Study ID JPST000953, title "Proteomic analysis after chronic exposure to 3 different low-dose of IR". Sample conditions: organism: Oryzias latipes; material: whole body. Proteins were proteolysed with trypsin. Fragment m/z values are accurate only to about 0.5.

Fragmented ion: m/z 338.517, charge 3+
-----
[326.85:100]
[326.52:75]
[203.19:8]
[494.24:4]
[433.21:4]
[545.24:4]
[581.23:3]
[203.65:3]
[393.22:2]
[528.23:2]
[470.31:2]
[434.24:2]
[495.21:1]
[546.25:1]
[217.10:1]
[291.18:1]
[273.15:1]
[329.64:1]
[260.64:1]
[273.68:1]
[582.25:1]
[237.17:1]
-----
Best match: VHPVSTM[+15.9949]VK 90%
Molecular formula: C44H76N12O13S | Explained intensity: 7% | Backbone bonds with an ion: 3 of 8 | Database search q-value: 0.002 | Precursor neutral mass: 1012.529 Da | Stretches of unproven order: V1-V4, M7-K9
Marked peaks:
y3	393.22
b4	433.21
y4	494.24
y4 13C	495.21
y5	581.23
y5 13C	582.25